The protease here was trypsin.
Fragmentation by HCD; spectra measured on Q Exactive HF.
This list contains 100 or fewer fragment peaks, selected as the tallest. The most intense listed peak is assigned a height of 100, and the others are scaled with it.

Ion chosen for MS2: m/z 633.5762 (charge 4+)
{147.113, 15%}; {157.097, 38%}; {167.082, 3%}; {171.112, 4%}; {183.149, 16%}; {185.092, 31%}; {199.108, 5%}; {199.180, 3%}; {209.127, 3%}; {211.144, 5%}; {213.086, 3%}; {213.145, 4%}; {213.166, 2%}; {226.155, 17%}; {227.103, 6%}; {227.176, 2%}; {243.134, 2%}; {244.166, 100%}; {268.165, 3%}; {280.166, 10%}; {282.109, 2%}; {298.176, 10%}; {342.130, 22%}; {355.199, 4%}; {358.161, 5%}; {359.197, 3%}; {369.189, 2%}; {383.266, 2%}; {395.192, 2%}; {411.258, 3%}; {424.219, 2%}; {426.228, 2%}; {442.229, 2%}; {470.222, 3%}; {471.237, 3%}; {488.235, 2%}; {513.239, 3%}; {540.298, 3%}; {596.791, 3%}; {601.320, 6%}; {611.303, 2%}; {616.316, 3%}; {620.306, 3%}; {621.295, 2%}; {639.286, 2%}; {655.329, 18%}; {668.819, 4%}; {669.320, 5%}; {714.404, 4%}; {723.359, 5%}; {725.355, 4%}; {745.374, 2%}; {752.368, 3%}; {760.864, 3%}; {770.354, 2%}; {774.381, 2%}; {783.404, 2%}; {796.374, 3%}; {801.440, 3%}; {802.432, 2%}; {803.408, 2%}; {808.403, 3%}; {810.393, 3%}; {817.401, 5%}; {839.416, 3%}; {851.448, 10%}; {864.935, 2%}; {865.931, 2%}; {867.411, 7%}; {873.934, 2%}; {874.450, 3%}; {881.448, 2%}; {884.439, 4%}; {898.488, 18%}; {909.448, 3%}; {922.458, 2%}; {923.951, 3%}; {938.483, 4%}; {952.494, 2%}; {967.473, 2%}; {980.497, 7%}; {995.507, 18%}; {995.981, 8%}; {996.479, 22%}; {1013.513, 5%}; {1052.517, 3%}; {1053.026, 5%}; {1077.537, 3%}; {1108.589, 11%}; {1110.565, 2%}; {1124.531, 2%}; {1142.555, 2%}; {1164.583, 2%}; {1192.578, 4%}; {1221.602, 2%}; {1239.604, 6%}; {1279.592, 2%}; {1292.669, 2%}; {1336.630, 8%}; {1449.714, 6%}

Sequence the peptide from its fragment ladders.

Given a precursor m/z of 633.5762 and a charge of 4+, the neutral mass equals 2530.276 Da.

y series from the C-terminal end, starting value H2O + H+ (19.018):
y1 147.113: +128.095 = K
y2 244.166: +97.053 = P
y3 359.197: +115.031 = D
y4 488.235: +129.038 = E
y5 601.320: +113.085 = L/I
y6 714.404: +113.084 = L/I
y7 801.440: +87.036 = S
y8 898.488: +97.048 = P
y9 1013.513: +115.025 = D
y10 1142.555: +129.042 = E
y11 1239.604: +97.049 = P
Gap between the last y ion and the whole peptide (MH+): 1291.68 = unidentified residues

From the N-terminus, the b series, with one proton (1.007) as its origin:
b2 185.092: +184.085 = a gap that could be P + S
b3 298.176: +113.084 = L/I
b4 355.199: +57.023 = G
b5 442.229: +87.030 = S
b? 1164.583: +722.354 = unidentified residues
b? 1292.669: +128.086 = K

So far the sequence reads [gap 184.085]LGS[gap 722.354]KPEDPSLLEDPK, with masses in place of the unread parts. Any L could be I.

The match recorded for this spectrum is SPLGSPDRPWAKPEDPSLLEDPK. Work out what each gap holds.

Gap 184.085 -> SP (184.085)
Gap 722.354 -> PDRPWA (722.350)
Its calculated mass is 2530.270 Da, and the precursor gives 2530.276.

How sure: firm, 99%
Peak identities: 147.113 y1, 157.097 a2, 167.082 b2-H2O, 171.112 int(LG), 183.149 int(PL-CO), 185.092 b2, 199.108 int(PE-CO), 199.180 int(LL-CO), 211.144 int(PL), 213.086 int(PD), 226.155 y2-H2O, 227.103 int(PE), 227.176 int(LL), 243.134 int(LE), 244.166 y2, 268.165 int(PLG), 280.166 b3-H2O, 298.176 b3, 342.130 int(PED), 355.199 b4, 358.161 int(LED), 359.197 y3, 369.189 int(PDR), 411.258 int(PSLL), 424.219 b5-H2O, 442.229 b5, 470.222 y4-H2O, 488.235 y4, 601.320 y5, 611.303 y11-H2O^2, 620.306 y11^2, 655.329 int(PSLLED), 714.404 y6, 723.359 int(PDRPWA), 745.374 y20^3, 801.440 y7, 808.403 b15-H2O^2, 817.401 b15^2, 865.931 b16^2, 898.488 y8, 909.448 b17^2, 995.507 y9-H2O, 996.479 y9-NH3, 1013.513 y9, 1142.555 y10, 1164.583 b11, 1221.602 y11-H2O, 1239.604 y11, 1292.669 b12